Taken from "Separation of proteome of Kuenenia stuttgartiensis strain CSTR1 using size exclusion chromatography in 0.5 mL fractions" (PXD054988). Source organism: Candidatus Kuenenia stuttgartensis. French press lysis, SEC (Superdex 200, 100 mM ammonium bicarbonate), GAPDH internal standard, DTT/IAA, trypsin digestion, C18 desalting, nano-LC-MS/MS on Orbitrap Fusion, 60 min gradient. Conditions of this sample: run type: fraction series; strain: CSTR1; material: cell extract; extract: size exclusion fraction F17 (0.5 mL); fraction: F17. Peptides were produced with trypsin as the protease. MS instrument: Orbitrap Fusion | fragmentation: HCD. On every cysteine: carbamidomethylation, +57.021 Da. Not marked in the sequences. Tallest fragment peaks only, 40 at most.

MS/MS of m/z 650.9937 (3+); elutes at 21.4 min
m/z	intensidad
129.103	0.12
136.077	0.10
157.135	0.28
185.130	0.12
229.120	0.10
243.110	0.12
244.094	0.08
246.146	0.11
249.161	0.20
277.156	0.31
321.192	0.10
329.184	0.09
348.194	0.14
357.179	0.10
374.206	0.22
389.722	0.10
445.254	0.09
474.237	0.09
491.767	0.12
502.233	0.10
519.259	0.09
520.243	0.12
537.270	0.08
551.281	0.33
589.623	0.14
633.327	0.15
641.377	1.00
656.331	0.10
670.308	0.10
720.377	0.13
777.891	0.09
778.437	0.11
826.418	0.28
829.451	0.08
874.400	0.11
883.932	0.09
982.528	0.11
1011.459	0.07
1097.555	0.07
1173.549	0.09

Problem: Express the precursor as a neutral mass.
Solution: Subtract 1.00728 from the m/z and multiply the result by 3: 1949.959 Da.

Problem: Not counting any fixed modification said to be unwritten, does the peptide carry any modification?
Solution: None.

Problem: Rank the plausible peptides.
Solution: AIDPDKDVDGFHPVNVGR
Confidence: 0.99

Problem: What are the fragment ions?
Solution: a(2) at 157.135, b(2) at 185.130, int(ID) at 229.120, y(6)^2 at 321.192, y(7)^2 at 389.722, y(4) at 445.254, y(9)^2 at 491.767, y(15)^3 at 551.281, y(16)^3 at 589.623, y(6) at 641.377, y(12)^2 at 656.331, int(PDKDVD) at 670.308, y(13)^2 at 720.377, y(14)^2 at 777.891, y(7) at 778.437, y(15)^2 at 826.418, y(16)^2 at 883.932, y(9) at 982.528, y(10) at 1097.555, b(11) at 1173.549